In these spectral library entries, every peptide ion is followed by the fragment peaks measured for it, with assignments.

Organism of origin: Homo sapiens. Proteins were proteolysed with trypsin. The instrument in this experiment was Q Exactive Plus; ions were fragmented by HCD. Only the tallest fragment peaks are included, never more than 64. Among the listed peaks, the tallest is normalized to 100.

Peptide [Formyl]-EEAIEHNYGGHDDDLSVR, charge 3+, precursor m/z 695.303
101.071(8)
102.055(26) (imm(E))
110.072(46) (imm(H))
120.081(15)
129.102(30)
130.050(5) (a1)
130.086(9)
133.061(5)
136.075(19) (imm(Y))
147.113(12)
157.134(7)
158.045(6) (b1)
171.113(8)
175.119(23) (y1)
185.128(7)
187.144(67)
201.124(6)
215.139(35)
242.149(7)
243.134(8)
244.092(6)
249.097(6)
252.110(9) (GGH internal)
265.118(8)
267.109(11)
269.077(7) (b2-H2O)
287.087(41) (b2)
293.113(10)
344.180(24)
358.123(31) (b3)
430.240(8)
471.212(5) (b4)
474.305(18) (y4)
478.725(8) (y8^2)
489.233(6)
507.243(13) (y9^2)
535.747(7) (y10^2)
589.324(13) (y5)
600.358(9)
602.309(6)
617.279(8) (y11^2)
641.335(100)
674.302(11) (y12^2)
674.795(6)
704.356(14) (y6)
742.830(15) (y13^2)
749.360(10)
751.378(8)
752.372(12)
753.365(6)
769.394(36)
798.343(7) (y14-H2O^2)
798.842(8) (y14-NH3^2)
807.336(10)
819.385(23) (y7)
844.413(7)
864.388(6)
882.479(20)
1013.460(6) (y9)
1045.542(19)
1070.474(12) (y10)
1174.585(24)
1233.542(11) (y11)
1348.588(7)
Confidence in the match: 0.90

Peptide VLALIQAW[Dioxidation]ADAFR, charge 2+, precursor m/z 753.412
101.071(8) (imm(Q))
110.072(18)
110.718(5)
120.081(31) (imm(F))
129.102(13)
130.065(5)
130.086(7)
136.076(12)
147.113(9)
157.133(18) (LA-CO internal)
159.091(6) (imm(W))
169.133(7)
171.112(4)
173.128(4)
175.119(22) (y1)
183.149(8)
185.128(23) (LA internal)
185.164(44) (a2)
187.145(4)
191.118(4)
197.129(8)
199.180(17) (LI-CO internal)
201.123(8)
207.113(3)
211.144(5)
213.159(83) (b2)
215.139(4)
217.134(5)
227.175(8) (LI internal)
242.149(10) (IQ internal)
244.165(3)
253.192(5)
284.196(100) (b3)
298.179(4)
298.211(22) (LAL internal)
322.186(5) (y2)
326.243(4)
352.259(5)
369.285(23) (a4)
376.198(3) (y3-NH3)
393.224(36) (y3)
397.281(27) (b4)
401.143(4)
411.298(6) (LALI internal)
489.725(6) (y8-H2O^2)
508.250(8) (y4)
513.350(7)
579.284(11) (y5)
587.206(4)
639.368(4)
780.330(19) (y6-NH3)
797.356(17) (y6)
868.392(44) (y7)
917.503(4)
976.534(4)
978.435(11) (y8-H2O)
979.427(24) (y8-NH3)
996.450(79) (y8)
1029.481(4)
1109.536(61) (y9)
1222.622(13) (y10)
1223.606(12)
1224.632(4)
1293.654(26) (y11)
Confidence in the match: 0.90

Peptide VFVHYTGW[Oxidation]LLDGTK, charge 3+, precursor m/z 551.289
104.053(11)
110.071(92) (imm(H))
120.081(88) (imm(F))
129.102(45) (y1-H2O)
130.065(24)
130.086(28) (y1-NH3)
136.076(25) (imm(Y))
146.060(15)
147.113(49) (y1)
157.076(11)
158.060(8)
159.091(22) (imm(W))
166.061(14)
175.086(28)
175.119(9)
185.070(8)
199.180(100) (LL-CO internal)
204.134(14)
209.139(12) (VH-CO internal)
217.137(24)
219.149(63) (a2)
220.108(11)
227.175(85) (LL internal)
237.135(40) (VH internal)
245.131(13)
247.144(26) (b2)
248.162(14) (y2)
269.128(16)
273.134(15) (HY-CO internal)
275.171(12)
286.139(9) (LDG internal)
287.171(9) (y3-H2O)
301.129(26) (HY internal)
305.181(90) (y3)
313.194(8)
346.208(22) (b3)
358.216(13)
384.203(32) (FVH internal)
387.188(7) (LDGT internal)
400.196(13) (VHY internal)
402.199(10) (y4-H2O)
415.723(18) (y7-H2O^2)
420.208(65) (y4)
455.276(16) (a4)
461.235(12)
474.219(7)
483.272(27) (b4)
515.283(10) (y5-H2O)
533.293(90) (y5)
547.264(7) (FVHY internal)
559.259(7)
574.324(7)
618.342(8)
631.341(64)
646.380(50) (y6)
653.825(8) (y11^2)
744.425(41)
747.381(7) (b6)
786.392(7) (b7-H2O)
804.403(14) (b7)
875.464(61)
988.543(14)
1006.501(13)
1169.581(9) (y10)
Confidence in the match: 0.90

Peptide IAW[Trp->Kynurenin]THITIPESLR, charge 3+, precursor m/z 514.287
100.076(10)
101.071(18)
102.055(11) (imm(E))
110.072(76) (imm(H))
115.087(9)
120.081(79)
129.102(57)
130.087(18)
136.076(93)
143.117(12)
147.113(29)
155.081(10)
157.133(30) (a2)
158.092(13) (y1-NH3)
159.092(15) (imm(W))
159.113(17)
170.060(13)
173.129(12)
174.055(15)
175.119(51) (y1)
185.129(21) (b2)
185.165(49)
187.144(19)
197.129(9)
199.181(47)
200.139(12)
201.123(15)
207.113(11)
223.155(13)
226.119(10)
227.103(9)
227.175(13)
235.120(11)
235.144(43)
239.114(13)
251.151(23)
260.197(16)
262.152(12)
301.171(27) (y5^2)
315.129(11)
334.186(10)
375.237(29) (y3)
428.214(15)
475.257(11)
494.275(10)
500.226(10) (AW[Trp->Kynurenin]TH internal)
504.280(28) (y4)
533.308(10) (y9^2)
541.298(11)
584.300(12) (y5-NH3)
585.312(17)
601.330(100) (y5)
629.342(10)
694.382(14)
714.414(20) (y6)
800.492(19)
809.425(12) (b7-H2O)
815.463(71) (y7)
928.549(34) (y8)
929.540(13)
983.538(11)
984.537(20)
985.528(11)
1166.649(10) (y10)
Confidence in the match: 0.90

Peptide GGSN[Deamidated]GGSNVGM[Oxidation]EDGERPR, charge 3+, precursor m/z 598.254
102.055(9) (imm(E))
110.071(8)
115.050(27) (b2)
129.102(17)
136.075(9)
145.061(18)
156.077(17)
157.061(27)
173.055(11)
173.128(12)
174.087(11) (a3)
175.119(9) (y1)
183.112(18)
184.071(14) (b3-H2O)
185.055(14)
200.139(100)
202.082(34) (b3)
203.066(16)
228.134(30)
234.145(16)
242.077(16)
271.104(12)
272.171(23) (y2)
281.088(9)
299.097(22) (b4-H2O)
307.671(46) (y5^2)
308.653(12)
317.107(9) (b4)
333.212(9)
356.120(8) (b5-H2O)
357.175(15)
365.184(9) (y6^2)
428.271(14) (y3)
470.271(14)
476.237(10)
499.735(76) (y9-CH4SO^2)
503.225(11) (y8^2)
531.735(76) (y9^2)
549.271(27) (y10-CH4SO^2)
573.243(11)
581.269(28) (y10^2)
606.290(31) (y11-CH4SO^2)
614.336(46) (y5)
616.306(15)
638.289(25) (y11^2)
649.807(32) (y12-CH4SO^2)
673.322(17)
678.318(51) (y13-CH4SO^2)
681.805(25) (y12^2)
706.828(93) (y14-CH4SO^2)
710.316(32) (y13^2)
712.364(14)
736.333(13)
738.826(64) (y14^2)
755.331(9)
755.833(12)
764.341(56) (y15-CH4SO^2)
796.342(30) (y15^2)
807.855(8)
823.377(8)
840.434(49)
951.467(15)
969.474(46)
981.442(9)
Confidence in the match: 0.99